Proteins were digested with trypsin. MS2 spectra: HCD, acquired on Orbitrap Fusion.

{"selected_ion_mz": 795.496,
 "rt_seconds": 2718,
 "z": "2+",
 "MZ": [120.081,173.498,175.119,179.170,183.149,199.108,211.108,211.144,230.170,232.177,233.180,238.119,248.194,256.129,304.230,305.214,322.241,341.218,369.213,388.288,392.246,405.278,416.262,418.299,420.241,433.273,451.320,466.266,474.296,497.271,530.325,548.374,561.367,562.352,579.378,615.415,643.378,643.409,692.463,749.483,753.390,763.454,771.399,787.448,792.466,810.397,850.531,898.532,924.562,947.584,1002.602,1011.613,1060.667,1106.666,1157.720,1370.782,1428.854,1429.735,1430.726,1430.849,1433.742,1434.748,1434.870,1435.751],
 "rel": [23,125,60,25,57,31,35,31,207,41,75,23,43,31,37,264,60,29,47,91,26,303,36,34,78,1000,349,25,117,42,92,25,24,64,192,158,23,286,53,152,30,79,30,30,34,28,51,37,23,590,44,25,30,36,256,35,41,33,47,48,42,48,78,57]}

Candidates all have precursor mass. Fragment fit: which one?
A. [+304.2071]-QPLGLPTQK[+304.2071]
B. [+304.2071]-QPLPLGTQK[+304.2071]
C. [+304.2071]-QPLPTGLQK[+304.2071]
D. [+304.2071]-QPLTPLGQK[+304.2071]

Choice C, [+304.2071]-QPLPTGLQK[+304.2071]. Tally of matched b and y ions: 10 for A, 11 for B, 14 for C and 11 for D.

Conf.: 99%
Peak assignments: 183.149 is int. PL-CO, 199.108 is int. PT, 211.144 is int. PL, 238.119 is int. PTG-H2O, 256.129 is int. PTG, 305.214 is whole tag, 369.213 is int. LPTG, 405.278 is a1, 433.273 is b1, 451.320 is y1, 466.266 is int. PLPTG, 474.296 is y6^2, 497.271 is int. PTGLQ, 530.325 is b2, 561.367 is y2-H2O, 562.352 is y2-NH3, 579.378 is y2, 615.415 is a3, 643.409 is b3, 692.463 is y3, 749.483 is y4, 850.531 is y5, 898.532 is b6, 947.584 is y6, 1011.613 is b7, 1060.667 is y7, 1157.720 is y8